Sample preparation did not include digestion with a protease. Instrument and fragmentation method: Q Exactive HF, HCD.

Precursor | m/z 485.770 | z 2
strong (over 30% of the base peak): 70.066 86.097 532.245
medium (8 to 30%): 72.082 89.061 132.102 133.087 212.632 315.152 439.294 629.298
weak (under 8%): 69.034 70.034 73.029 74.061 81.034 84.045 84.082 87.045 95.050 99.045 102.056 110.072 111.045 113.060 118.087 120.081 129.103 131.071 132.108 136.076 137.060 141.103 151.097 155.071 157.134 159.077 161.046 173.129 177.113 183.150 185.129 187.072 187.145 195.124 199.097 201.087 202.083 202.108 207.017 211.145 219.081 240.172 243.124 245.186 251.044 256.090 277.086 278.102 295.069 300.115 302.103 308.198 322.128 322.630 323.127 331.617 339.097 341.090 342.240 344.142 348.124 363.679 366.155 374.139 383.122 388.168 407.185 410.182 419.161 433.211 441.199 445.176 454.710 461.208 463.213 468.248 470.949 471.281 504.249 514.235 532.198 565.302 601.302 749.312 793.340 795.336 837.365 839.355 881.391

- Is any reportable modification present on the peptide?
  Yep: oxidation on M1.

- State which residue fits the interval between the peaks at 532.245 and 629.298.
  The distance between the peaks is 97.053, which fits the residue mass of proline (P), 97.053.

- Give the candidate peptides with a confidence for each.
  1) M[Oxidation]EAIAPPLL 99%

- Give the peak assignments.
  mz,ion
70.066,Imm-P
532.245,b5
86.097,Imm-L/I
132.102,y1
629.298,b6
439.294,y4
348.124,b3
461.208,b4
277.086,b2
211.145,int(PL)
183.150,int(PL-CO)
308.198,int(PPL)
342.240,y3
468.248,b5-CH4SO
157.134,int(AI-CO)
245.186,y2
84.045,Imm-E-H2O
433.211,a4
514.235,b5-H2O
201.087,int(EA)
504.249,a5
185.129,int(AI)
601.302,a6
565.302,b6-CH4SO
102.056,Imm-E